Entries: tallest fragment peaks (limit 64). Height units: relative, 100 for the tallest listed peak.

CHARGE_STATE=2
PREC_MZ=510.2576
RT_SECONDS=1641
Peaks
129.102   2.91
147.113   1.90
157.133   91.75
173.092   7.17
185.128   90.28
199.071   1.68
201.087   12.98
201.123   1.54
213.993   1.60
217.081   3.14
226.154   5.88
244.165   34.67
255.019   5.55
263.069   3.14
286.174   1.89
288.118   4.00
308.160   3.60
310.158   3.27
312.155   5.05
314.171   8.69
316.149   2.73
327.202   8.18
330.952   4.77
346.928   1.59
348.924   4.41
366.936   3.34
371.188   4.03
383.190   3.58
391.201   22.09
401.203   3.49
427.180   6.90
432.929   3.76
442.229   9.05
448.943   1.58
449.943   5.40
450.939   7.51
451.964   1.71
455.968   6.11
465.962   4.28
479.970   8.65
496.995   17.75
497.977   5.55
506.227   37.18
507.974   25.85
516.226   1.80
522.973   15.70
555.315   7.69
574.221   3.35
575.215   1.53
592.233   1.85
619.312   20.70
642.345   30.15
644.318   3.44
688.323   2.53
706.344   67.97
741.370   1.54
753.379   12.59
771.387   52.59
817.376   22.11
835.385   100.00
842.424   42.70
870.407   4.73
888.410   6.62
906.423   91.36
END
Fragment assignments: 129.102: y(1)-H2O+; 147.113: y(1)+; 157.133: a(2)+; 173.092: internal AE-CO; 185.128: b(2)+; 199.071: internal ES-H2O; 201.087: internal AE; 201.123: internal SL; 217.081: internal ES; 226.154: y(2)-H2O+; 244.165: y(2)+; 263.069: internal DM[Oxidation]; 286.174: a(3)+; 288.118: internal AES; 310.158: y(5)++; 314.171: b(3)+; 316.149: internal SLD; 327.202: y(3)-CH4SO+; 383.190: b(4)-H2O+; 391.201: y(3)+; 401.203: b(4)+; 442.229: y(4)-CH4SO+; 506.227: y(4)+; 555.315: y(5)-CH4SO+; 619.312: y(5)+; 642.345: y(6)-CH4SO+; 706.344: y(6)+; 771.387: y(7)-CH4SO+; 817.376: y(7)-H2O+; 835.385: y(7)+; 842.424: y(8)-CH4SO+; 888.410: y(8)-H2O+; 906.423: y(8)+
Best match: IAESLDM[Oxidation]PK
Probability: 99%
Mods: oxidation on M7
Calculated monoisotopic mass: 1018.5005 Da
Precursor error: +0.1 ppm
Source protein: Melanoma-associated antigen E2 (MAGEE2, Q8TD90)
Species: Homo sapiens
Neutral mass: 1018.501 Da

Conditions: Source organism: Homo sapiens. The digesting enzyme was trypsin. Fragmentation method: HCD.